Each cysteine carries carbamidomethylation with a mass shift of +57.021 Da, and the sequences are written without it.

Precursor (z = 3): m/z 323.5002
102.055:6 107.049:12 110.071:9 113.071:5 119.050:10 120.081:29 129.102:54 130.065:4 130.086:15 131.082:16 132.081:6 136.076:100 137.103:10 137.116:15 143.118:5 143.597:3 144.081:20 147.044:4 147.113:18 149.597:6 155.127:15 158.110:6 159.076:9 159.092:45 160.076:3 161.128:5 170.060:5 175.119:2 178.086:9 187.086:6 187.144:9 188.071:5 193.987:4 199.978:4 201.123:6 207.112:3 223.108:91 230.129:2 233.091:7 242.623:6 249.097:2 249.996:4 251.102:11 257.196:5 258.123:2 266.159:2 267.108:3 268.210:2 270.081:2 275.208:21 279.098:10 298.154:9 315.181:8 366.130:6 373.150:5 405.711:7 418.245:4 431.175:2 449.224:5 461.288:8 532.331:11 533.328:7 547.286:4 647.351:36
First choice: ASYDAWKK (confidence 99%)
Modified residues: none
Chemical formula: C45H65N11O13
Calculated mass: 967.4763 Da
Precursor mass error: +2.5 ppm
Matched intensity: 46%
Bond coverage: 6 of 7
Matched peaks:
* 129.102 = y1-H2O
* 130.086 = y1-NH3
* 131.082 = a2
* 136.076 = immonium Y
* 147.113 = y1
* 159.076 = b2
* 159.092 = immonium W
* 257.196 = y2-H2O
* 275.208 = y2
* 366.130 = SYD internal
* 373.150 = DAW internal
* 405.711 = y6(2+)
* 449.224 = y7(2+)
* 461.288 = y3
* 647.351 = y5

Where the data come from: Sample from Homo sapiens. Sample details: material: formalin-fixed paraffin-embedded tumor tissue; clinical group: diffuse large B-cell lymphoma; mixed: patient tumor and super-SILAC cell line standard; extract: tryptic peptides, strong anion exchange fractionation. Proteins were proteolysed with trypsin. Fragmentation used: HCD.